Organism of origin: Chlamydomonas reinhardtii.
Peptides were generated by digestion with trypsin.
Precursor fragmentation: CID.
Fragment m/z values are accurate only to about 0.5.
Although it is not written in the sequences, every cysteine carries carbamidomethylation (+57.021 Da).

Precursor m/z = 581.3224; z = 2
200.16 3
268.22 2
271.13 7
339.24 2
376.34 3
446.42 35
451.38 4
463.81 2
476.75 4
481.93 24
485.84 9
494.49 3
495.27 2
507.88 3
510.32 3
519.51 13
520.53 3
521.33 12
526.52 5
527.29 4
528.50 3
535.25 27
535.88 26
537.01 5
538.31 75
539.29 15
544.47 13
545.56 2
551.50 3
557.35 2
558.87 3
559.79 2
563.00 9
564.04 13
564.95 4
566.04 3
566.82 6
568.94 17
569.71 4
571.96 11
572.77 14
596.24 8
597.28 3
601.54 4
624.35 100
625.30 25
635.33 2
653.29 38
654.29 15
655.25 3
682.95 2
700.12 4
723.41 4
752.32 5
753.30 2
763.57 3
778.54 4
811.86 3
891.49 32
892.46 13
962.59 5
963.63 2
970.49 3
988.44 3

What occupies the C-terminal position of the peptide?
R = arginine.

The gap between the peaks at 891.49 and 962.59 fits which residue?
Observed difference: 71.10. Matching residue: alanine (A). Residue mass: 71.04.

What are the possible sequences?
- AQAPAVPPPTGR: 0.99

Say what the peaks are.
200.16 [b2], 271.13 [b3], 446.42 [y9^2+], 481.93 [y10^2+], 521.33 [b6-NH3], 538.31 [b6], 539.29 [b6 M+1], 624.35 [y6], 625.30 [y6 M+1], 635.33 [b7], 723.41 [y7], 891.49 [y9], 892.46 [y9 M+1], 962.59 [y10], 963.63 [y10 M+1], 970.49 [b11-NH3]

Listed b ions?
b2, b3, b6 and b7.

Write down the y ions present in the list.
y6, y7, y9 and y10.

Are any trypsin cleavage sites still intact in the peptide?
No site was missed.

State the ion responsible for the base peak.
Identity of m/z 624.35: y6 - the last 6 residues (PPPTGR), charge 1+.